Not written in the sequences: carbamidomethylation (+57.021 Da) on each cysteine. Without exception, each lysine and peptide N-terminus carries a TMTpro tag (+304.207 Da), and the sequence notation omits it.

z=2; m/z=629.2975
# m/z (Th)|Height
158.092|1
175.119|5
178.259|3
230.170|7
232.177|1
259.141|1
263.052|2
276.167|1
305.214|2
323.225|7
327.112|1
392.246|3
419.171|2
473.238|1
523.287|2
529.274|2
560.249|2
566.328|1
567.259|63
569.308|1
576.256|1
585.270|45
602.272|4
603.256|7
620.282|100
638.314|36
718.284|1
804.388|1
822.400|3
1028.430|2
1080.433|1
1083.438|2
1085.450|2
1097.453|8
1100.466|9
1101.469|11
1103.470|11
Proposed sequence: SMDPSCTR [secure]
Mods: only the fixed ones
Molecular formula: C43[13C]7H85N13[15N]2O18S2
Share of listed intensity explained: 48%
From protein: Myeloid-associated differentiation marker (Myadm, O35682)
Residues: 268-275
Order taken from the database: P4-S5
Assignments: 175.119 is y1, 276.167 is y2, 620.282 is y5, 392.246 is b1, 523.287 is b2, 638.314 is b3, 822.400 is b5, 158.092 is y1-NH3, 259.141 is y2-NH3, 419.171 is y3-NH3, 602.272 is y5-H2O, 603.256 is y5-NH3, 718.284 is y6-NH3, 804.388 is b5-H2O, 305.214 is tag ion

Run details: Derived from Mus musculus. The sample: material: heart. For digestion, trypsin was used. Spectra were acquired by HCD fragmentation; the instrument was Orbitrap Fusion Lumos.